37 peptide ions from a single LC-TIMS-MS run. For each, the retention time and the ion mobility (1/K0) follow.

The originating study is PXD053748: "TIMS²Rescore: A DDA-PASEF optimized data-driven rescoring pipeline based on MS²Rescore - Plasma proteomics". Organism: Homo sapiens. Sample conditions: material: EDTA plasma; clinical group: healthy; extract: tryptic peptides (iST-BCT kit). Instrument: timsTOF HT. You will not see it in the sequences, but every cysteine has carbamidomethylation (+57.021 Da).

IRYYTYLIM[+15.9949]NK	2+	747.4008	43.2	1.065
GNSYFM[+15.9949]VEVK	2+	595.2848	40.9	0.909
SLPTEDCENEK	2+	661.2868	12.9	0.929
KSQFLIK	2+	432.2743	21.2	0.818
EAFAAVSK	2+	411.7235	17.3	0.751
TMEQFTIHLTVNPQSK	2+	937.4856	48.0	1.201
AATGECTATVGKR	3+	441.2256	6.7	0.774
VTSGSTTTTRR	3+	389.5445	2.9	0.744
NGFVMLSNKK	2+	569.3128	27.4	0.910
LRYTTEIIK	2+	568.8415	30.8	0.904
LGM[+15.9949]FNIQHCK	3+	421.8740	25.0	0.729
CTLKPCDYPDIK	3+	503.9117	30.9	0.857
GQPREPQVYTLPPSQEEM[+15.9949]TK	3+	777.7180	32.9	0.913
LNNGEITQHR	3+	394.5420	8.6	0.761
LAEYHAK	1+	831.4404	6.4	1.150
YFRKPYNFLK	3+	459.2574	33.1	0.795
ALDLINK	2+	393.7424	31.9	0.757
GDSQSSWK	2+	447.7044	7.3	0.774
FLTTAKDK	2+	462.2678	10.3	0.816
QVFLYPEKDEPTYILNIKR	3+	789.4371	48.9	1.019
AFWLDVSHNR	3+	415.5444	45.8	0.755
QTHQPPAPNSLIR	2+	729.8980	26.7	1.005
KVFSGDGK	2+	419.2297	6.0	0.762
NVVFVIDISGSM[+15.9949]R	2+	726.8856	51.0	1.061
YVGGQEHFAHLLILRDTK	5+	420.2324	45.6	0.805
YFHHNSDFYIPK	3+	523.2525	33.0	0.795
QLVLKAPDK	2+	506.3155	23.5	0.869
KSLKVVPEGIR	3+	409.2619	22.4	0.795
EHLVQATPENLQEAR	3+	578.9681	28.7	0.825
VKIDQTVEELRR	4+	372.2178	30.8	0.719
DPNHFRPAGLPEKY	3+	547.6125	34.1	0.777
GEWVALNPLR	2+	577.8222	49.7	0.907
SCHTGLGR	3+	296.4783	5.7	0.679
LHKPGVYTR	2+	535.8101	8.0	0.874
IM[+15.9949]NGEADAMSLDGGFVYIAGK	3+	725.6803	51.1	1.046
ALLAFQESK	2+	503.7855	40.7	0.883
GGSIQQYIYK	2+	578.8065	37.4	0.875